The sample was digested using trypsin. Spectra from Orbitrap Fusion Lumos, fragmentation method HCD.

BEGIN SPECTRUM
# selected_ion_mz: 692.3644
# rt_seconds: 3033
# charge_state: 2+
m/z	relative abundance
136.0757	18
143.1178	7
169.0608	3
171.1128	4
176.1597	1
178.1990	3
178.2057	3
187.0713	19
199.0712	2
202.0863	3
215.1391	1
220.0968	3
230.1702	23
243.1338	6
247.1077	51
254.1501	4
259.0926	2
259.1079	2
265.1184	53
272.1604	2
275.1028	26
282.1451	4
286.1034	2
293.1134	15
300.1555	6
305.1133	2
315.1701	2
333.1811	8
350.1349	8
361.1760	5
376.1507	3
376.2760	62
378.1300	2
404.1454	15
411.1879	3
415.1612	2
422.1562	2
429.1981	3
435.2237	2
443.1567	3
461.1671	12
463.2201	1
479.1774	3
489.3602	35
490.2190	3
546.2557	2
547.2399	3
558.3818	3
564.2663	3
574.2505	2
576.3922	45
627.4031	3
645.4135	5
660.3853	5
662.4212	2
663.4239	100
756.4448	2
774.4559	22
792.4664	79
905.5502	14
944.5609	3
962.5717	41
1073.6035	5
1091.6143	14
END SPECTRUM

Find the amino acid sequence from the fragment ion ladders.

Precursor m/z 692.3644, charge 2+, neutral mass 1382.714 Da.

Reading the y ions from the C-terminus, with water plus a proton (19.018) as the start:
y1 376.2760: +357.2582 = K(+229.16)
y2 489.3602: +113.0842 = L/I
y3 576.3922: +87.0320 = S
y4 663.4239: +87.0317 = S
y5 792.4664: +129.0425 = E
y6 905.5502: +113.0838 = L/I
y7 962.5717: +57.0215 = G
y8 1091.6143: +129.0426 = E
Difference between MH+ and the last y ion: 292.11 = a gap (could be E + Y, in either order)

b ions read from the N-terminal end; the starting point is a proton (1.007):
b2 293.1134: +292.1061 = a gap (could be E + Y, in either order)
b3 422.1562: +129.0428 = E
b4 479.1774: +57.0212 = G

These steps get as far as (292.1061 Da)EGLESSLK[TMT6plex], leaving the gaps open. Read L as L or I.

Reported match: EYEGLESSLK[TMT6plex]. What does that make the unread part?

292.1061 Da is EY, whose residues add up to 292.106.
Whole peptide: calculated 1382.713 Da, measured 1382.714.

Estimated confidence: 0.99
Interpreted peaks:
* 136.0757 = Y immonium
* 143.1178 = internal GL-CO
* 169.0608 = internal EG-H2O
* 171.1128 = internal GL
* 187.0713 = internal EG
* 215.1391 = internal LE-CO
* 230.1702 = whole tag
* 243.1338 = internal LE
* 265.1184 = a2
* 275.1028 = b2-H2O
* 282.1451 = internal EGL-H2O
* 293.1134 = b2
* 300.1555 = internal EGL
* 350.1349 = internal YEG
* 376.2760 = y1
* 404.1454 = b3-H2O
* 422.1562 = b3
* 429.1981 = internal EGLE
* 461.1671 = b4-H2O
* 463.2201 = internal YEGL
* 479.1774 = b4
* 489.3602 = y2
* 558.3818 = y3-H2O
* 574.2505 = b5-H2O
* 576.3922 = y3
* 645.4135 = y4-H2O
* 663.4239 = y4
* 774.4559 = y5-H2O
* 792.4664 = y5
* 905.5502 = y6
* 944.5609 = y7-H2O
* 962.5717 = y7
* 1073.6035 = y8-H2O
* 1091.6143 = y8